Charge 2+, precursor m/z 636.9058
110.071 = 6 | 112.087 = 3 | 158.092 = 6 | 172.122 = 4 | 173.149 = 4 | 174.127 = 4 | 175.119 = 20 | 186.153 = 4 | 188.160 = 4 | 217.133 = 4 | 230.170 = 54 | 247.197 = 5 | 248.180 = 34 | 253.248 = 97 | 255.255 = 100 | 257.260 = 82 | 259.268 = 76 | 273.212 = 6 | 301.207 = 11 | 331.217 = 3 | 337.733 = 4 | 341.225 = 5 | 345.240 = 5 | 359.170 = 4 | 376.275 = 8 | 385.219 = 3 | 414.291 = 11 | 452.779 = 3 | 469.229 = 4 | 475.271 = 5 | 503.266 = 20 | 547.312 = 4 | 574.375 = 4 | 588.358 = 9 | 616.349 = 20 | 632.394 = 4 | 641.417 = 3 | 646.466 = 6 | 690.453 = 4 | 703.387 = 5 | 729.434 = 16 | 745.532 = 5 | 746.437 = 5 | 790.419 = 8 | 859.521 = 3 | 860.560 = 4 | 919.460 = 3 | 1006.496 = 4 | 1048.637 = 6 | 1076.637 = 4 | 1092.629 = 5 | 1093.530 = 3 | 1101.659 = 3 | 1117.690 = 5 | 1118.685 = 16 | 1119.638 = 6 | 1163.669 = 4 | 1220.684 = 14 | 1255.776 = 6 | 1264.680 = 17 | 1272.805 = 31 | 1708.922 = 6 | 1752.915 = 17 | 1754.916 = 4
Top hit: (+229.16)-ALLNGAQK(+229.16)
Probability correct: 90%
Modifications: a TMT 6/10/11-plex tag on the N-terminus and a TMT 6/10/11-plex tag on K8 | Elemental formula: C51[13C]8H103N13[15N]2O15 | Precursor error: +0.3 ppm | Matched intensity: 16% | Backbone bonds with an ion: 5 of 7 | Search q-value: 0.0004 | Observed mass: 1271.797 Da
Fragment assignments: {"230.170": "cleaved tag", "273.212": "a1", "301.207": "b1", "376.275": "y1", "414.291": "b2", "632.394": "y4", "641.417": "b4", "746.437": "y5", "859.521": "y6", "1272.805": "p"}

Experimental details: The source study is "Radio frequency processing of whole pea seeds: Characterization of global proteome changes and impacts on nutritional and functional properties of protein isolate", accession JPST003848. The sample is from Lathyrus oleraceus subsp. oleraceus. Experimental condition: material: seed protein isolate. The proteins were cleaved with trypsin. The data come from Q Exactive.